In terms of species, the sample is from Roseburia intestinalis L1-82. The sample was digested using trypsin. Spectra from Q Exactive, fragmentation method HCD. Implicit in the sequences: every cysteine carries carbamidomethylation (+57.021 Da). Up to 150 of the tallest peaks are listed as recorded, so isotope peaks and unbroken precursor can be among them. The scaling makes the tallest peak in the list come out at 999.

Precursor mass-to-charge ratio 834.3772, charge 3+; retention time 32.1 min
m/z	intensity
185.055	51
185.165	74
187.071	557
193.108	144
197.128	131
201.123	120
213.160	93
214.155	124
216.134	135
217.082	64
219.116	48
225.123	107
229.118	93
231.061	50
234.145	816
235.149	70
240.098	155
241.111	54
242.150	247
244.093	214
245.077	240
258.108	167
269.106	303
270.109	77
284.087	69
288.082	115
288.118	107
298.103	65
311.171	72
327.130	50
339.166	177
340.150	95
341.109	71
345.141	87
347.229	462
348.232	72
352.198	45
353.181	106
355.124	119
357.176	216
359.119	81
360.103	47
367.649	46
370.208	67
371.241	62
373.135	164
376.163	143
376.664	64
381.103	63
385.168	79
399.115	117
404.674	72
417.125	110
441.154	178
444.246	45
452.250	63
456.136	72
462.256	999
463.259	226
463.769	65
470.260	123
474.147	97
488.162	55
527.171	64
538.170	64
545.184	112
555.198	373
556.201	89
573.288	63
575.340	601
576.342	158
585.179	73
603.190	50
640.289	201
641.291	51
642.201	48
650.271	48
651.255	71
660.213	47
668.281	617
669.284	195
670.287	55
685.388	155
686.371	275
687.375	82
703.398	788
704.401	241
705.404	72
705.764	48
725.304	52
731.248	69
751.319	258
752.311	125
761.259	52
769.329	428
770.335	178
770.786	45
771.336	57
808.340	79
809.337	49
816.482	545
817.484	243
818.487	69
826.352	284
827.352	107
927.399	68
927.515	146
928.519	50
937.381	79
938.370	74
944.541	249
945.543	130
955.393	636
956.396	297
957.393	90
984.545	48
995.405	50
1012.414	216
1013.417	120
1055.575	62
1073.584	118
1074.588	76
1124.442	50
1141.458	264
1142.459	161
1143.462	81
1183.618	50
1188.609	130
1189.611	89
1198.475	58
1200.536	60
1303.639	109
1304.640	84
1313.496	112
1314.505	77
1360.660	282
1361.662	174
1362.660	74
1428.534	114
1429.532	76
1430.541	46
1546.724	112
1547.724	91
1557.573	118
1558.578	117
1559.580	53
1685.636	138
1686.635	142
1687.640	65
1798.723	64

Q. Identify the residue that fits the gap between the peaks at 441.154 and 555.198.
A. The spacing comes out at 114.044. That corresponds to asparagine (N), residue mass 114.043.

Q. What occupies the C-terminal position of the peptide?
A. That is lysine (K).

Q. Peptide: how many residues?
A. Its length is 23 residues.

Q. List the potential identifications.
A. {"HMGDNLTGEGEGDDEQIQIDLSK": 0.99}

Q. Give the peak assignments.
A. 462.26: y(4), 234.15: y(2), 703.40: y(6), 955.39: b(9), 668.28: b(6), 575.34: y(5), 187.07: internal GE, 816.48: y(7), 347.23: y(3), 769.33: b(7), 555.20: b(5), 269.11: b(2), 956.40: b(9) iso1, 826.35: b(8), 1360.66: y(12), 686.37: y(6)-NH3, 1141.46: b(11), 751.32: b(7)-H2O, 944.54: y(8), 242.15: internal QI, 817.48: y(7) iso1, 704.40: y(6) iso1, 245.08: internal DE, 463.26: y(4) iso1, 357.18: internal QID, 1012.41: b(10), 244.09: internal GEG, 640.29: a(6), 669.28: b(6) iso1, 441.15: b(4), 770.34: b(7) iso1, 1361.66: y(12) iso1, 258.11: internal EQ, 373.14: internal DEQ, 1142.46: b(11) iso1, 576.34: y(5) iso1, 685.39: y(6)-H2O, 240.10: internal EQ-H2O, 927.52: y(8)-NH3, 376.16: b(7)-H2O++, 1686.64: b(16) iso1, 1685.64: b(16), 216.13: y(2)-H2O, 945.54: y(8) iso1, 1188.61: y(10), 214.16: internal QI-CO, 470.26: internal IQID, 1013.42: b(10) iso1, 201.12: internal LS, 355.12: internal DEQ-H2O, 1557.57: b(15), 1073.58: y(9), 1558.58: b(15) iso1, 288.08: internal GDD, 1428.53: b(14), 1546.72: y(14), 1313.50: b(13), 417.13: internal EGDD, 1303.64: y(11), 288.12: internal TGE, 827.35: b(8) iso1, 229.12: internal ID, 1547.72: y(14) iso1, 957.39: b(9) iso2, 556.20: b(5) iso1, 1189.61: y(10) iso1, 345.14: internal TGEG, 1304.64: y(11) iso1, 687.38: y(6)-NH3 iso1, 359.12: internal GEGD, 1143.46: b(11) iso2, 385.17: b(7)++, 937.38: b(9)-H2O, 808.34: b(8)-H2O, 1314.51: b(13) iso1, 270.11: internal TGE-H2O, 1429.53: b(14) iso1, 1074.59: y(9) iso1, 938.37: b(9)-NH3, 1362.66: y(12) iso2, 705.40: y(6) iso2, 404.67: b(8)-H2O++, 348.23: y(3) iso1, 651.26: b(6)-NH3, 235.15: y(2) iso1, 818.49: y(7) iso2, 927.40: a(9), 370.21: internal QIQ, 1687.64: b(16) iso2, 463.77: y(8)-H2O++, 217.08: internal DE-CO, 1798.72: b(17), 376.66: b(7)-H2O++ iso1, 538.17: b(5)-NH3, 1055.58: y(9)-H2O, 1198.48: b(12), 771.34: b(7) iso2, 488.16: internal DDEQ, 670.29: b(6) iso2, 241.11: a(2), 1559.58: b(15) iso2, 641.29: a(6) iso1, 231.06: internal DD, 928.52: y(8)-NH3 iso1, 809.34: b(8)-H2O iso1, 650.27: b(6)-H2O, 705.76: b(14)-H2O++, 360.10: internal DDE, 1430.54: b(14) iso2, 444.25: y(4)-H2O

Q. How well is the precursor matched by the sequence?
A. Since the calculated m/z is 834.3747, the error works out to +3.0 ppm.

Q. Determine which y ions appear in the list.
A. y2, y3, y4, y5, y6, y7, y8, y9, y10, y11, y12 and y14.